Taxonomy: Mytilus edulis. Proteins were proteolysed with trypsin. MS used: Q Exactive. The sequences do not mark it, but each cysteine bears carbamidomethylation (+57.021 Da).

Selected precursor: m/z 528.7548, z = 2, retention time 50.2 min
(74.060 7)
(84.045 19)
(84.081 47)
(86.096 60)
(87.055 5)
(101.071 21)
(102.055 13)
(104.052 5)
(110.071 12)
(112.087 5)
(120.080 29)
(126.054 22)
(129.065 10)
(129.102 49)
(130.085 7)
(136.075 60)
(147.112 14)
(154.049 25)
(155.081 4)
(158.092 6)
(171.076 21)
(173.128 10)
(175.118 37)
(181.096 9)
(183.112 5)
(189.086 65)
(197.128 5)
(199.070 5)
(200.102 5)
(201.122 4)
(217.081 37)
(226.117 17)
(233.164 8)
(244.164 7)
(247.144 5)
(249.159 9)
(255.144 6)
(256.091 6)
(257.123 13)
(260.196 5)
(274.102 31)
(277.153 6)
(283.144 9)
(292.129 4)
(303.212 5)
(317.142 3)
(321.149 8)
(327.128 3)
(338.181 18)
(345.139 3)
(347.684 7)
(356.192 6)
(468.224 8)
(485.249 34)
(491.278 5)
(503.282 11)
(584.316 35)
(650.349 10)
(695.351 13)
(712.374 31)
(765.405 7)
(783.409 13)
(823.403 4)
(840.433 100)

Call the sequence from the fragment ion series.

Converting the precursor at m/z 528.7548 (2+) to neutral mass gives 1055.495 Da.

Stepping through the y ions from the C-terminus, beginning from water plus a proton (19.018):
y1 175.118: +156.100 = R
y2 338.181: +163.063 = Y
y3 485.249: +147.068 = F
y4 584.316: +99.067 = V
y5 712.374: +128.058 = Q
y6 783.409: +71.035 = A
y7 840.433: +57.024 = G
MH+ minus the last y ion: 216.07 = a gap that fits D + T, or E + S (order open)

b ladder as read from the N-terminus, with a proton (1.007) as the base:
b2 217.081: +216.074 = a gap that fits D + T, or E + S (order open)
b3 274.102: +57.021 = G
b4 345.139: +71.037 = A

These singly charged ions give only part of the sequence: (216.074 Da)GAQVFYR.

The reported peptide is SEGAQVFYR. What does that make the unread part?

216.074 = SE (calculated 216.075)
Peptide mass: 1055.504 Da (calculated).

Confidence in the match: 0.90
Peak annotations: 84.045 [immonium E-H2O], 101.071 [immonium Q], 102.055 [immonium E], 112.087 [immonium R-NH3], 120.080 [immonium F], 129.065 [int GA], 136.075 [immonium Y], 158.092 [y1-NH3], 175.118 [y1], 189.086 [a2], 199.070 [b2-H2O], 200.102 [int AQ], 217.081 [b2], 247.144 [int VF], 256.091 [b3-H2O], 257.123 [int GAQ], 274.102 [b3], 317.142 [a4], 327.128 [b4-H2O], 338.181 [y2], 345.139 [b4], 356.192 [int GAQV], 468.224 [y3-NH3], 485.249 [y3], 584.316 [y4], 695.351 [y5-NH3], 712.374 [y5], 783.409 [y6], 823.403 [y7-NH3], 840.433 [y7]